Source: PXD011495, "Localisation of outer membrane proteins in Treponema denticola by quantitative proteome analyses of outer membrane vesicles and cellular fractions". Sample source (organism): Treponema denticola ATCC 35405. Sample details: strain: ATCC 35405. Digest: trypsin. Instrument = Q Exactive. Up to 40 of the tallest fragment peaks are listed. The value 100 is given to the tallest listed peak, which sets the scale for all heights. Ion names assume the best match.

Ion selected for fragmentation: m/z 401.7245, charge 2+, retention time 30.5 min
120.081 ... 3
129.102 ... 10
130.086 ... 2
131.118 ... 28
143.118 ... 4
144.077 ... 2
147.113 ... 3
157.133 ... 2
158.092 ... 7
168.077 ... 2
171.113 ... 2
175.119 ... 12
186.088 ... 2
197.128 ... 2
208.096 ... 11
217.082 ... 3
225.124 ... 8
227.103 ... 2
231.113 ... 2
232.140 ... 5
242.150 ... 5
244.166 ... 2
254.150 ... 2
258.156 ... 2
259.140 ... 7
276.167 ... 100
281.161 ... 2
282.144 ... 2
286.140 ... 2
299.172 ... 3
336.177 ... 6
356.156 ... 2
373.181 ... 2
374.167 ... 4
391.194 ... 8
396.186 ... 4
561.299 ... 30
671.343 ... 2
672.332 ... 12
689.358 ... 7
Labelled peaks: y1 +R = 175.119, y2 +T = 276.167, y3 +D = 391.194, y5 +GL = 561.299, y6 +Q = 689.358, b2 +LQ = 242.150, b3 +G = 299.172, y1-17 = 158.092, y2-18 = 258.156, y2-17 = 259.140, y3-18 = 373.181, y3-17 = 374.167, y6-18 = 671.343, y6-17 = 672.332, y6-18(2+) = 336.177, b2-17 = 225.124, b3-18 = 281.161, b3-17 = 282.144, internal-GL-28 = 143.118, internal-GL = 171.113, internal-QG = 186.088, internal-DT = 217.082, internal-GLD = 286.140
Potential peptides:
1) LQGLDTR, 0.99
PTMs: none
Elemental formula: C33H59N11O12
Monoisotopic mass: 801.4345 Da
Error: -0.0 ppm
Cleavages seen: 6 of 6
From protein: Pyruvate, phosphate dikinase (TDE_0844, Q73PF5)
Order taken from the database: none